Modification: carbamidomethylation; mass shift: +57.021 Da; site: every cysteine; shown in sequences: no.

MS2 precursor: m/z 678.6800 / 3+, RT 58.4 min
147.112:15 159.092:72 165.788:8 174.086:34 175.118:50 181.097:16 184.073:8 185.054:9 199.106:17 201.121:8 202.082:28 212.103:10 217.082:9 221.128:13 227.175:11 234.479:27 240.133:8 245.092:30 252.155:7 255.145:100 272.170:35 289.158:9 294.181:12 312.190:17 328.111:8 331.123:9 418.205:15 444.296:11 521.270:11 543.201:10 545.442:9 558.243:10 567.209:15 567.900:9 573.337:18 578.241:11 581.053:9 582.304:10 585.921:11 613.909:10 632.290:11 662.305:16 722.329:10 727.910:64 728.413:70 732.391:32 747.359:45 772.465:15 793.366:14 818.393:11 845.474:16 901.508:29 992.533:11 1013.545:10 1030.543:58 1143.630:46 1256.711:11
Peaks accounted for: {"175.118": "y1 +R", "444.296": "y4 +LVG", "573.337": "y5 +E", "772.465": "y7 +AK", "901.508": "y8 +E", "1030.543": "y9 +E", "1143.630": "y10 +L", "1256.711": "y11 +I", "727.910": "y13^2 +PT", "202.082": "b2 +NS", "331.123": "b3 +E", "184.073": "b2-H2O", "185.054": "b2-NH3", "174.086": "a2", "294.181": "int. PTI-H2O", "312.190": "int. PTI", "728.413": "y13^2+i"}
Potential peptides:
* NSETFPTILEEAKELVGR with an M+1 precursor, 0.90
Calculated monoisotopic mass: 2032.0477 Da; Backbone bonds with an ion: 11 of 17; Observed mass: 2033.018 Da (M+1 peak); Order not shown by the fragments: N1-S2, T4-F5, P6-T7, A12-K13, L15-G17

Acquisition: Sampled organism(s): Homo sapiens. Sample conditions: material: lung tissue; clinical group: adjacent non-tumor lung; method: label-free LC-MS/MS, Q Exactive, basic reversed-phase fractionation; fraction: bRPLC fraction 12. Protein digestion was performed with trypsin. Acquired with HCD fragmentation.